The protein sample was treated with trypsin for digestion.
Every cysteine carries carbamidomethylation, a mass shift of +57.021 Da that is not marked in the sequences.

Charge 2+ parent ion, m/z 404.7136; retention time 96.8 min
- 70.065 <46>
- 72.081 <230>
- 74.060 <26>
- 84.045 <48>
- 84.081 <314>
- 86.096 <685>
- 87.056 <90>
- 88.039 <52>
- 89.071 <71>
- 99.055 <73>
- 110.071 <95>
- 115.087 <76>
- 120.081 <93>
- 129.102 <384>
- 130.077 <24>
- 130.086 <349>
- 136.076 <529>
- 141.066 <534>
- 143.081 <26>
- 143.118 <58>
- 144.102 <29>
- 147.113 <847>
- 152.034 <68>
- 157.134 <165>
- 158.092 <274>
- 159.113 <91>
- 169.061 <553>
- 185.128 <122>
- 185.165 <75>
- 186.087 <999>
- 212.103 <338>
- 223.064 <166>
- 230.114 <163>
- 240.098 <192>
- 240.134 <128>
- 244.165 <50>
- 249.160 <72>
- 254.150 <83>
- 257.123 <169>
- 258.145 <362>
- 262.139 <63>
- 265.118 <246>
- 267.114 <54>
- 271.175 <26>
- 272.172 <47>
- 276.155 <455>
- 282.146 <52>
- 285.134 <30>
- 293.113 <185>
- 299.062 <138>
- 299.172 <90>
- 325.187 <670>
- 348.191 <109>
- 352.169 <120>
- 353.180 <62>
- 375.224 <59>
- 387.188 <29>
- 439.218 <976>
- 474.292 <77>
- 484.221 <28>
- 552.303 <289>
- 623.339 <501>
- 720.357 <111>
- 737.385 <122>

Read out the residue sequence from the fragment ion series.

The precursor is at m/z 404.7136, its charge is 2+, and its neutral mass is 807.413 Da.

The y ions, taken from the C-terminus, build up from water plus a proton (19.018):
y1 147.113: +128.095 = K
y2 276.155: +129.042 = E
y3 439.218: +163.063 = Y
y4 552.303: +113.085 = L/I
y5 623.339: +71.036 = A
y6 737.385: +114.046 = N
End of the y ladder to MH+: 71.03 = A

b series | from N-terminus | start H+ (1.007):
b2 186.087: +185.080 = a gap (could be A + N, or G + Q, in either order)
b3 257.123: +71.036 = A

Spectrum assigned to ANALYEK (calc. 807.413 Da). Telling L from I takes more than these masses.

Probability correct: 0.99
Fragment assignments:
* 147.113 = y(1)
* 276.155 = y(2)
* 439.218 = y(3)
* 552.303 = y(4)
* 623.339 = y(5)
* 737.385 = y(6)
* 186.087 = b(2)
* 257.123 = b(3)
* 129.102 = y(1)-H2O
* 130.086 = y(1)-NH3
* 258.145 = y(2)-H2O
* 720.357 = y(6)-NH3
* 169.061 = b(2)-NH3
* 240.098 = b(3)-NH3
* 353.180 = b(4)-NH3
* 158.092 = a(2)
* 157.134 = AL-CO internal
* 185.128 = AL internal
* 265.118 = YE-CO internal
* 293.113 = YE internal
* 299.172 = NAL internal
* 348.191 = ALY internal
* 84.045 = imm. E-H2O
* 84.081 = imm. K-NH3
* 86.096 = imm. L/I
* 87.056 = imm. N
* 136.076 = imm. Y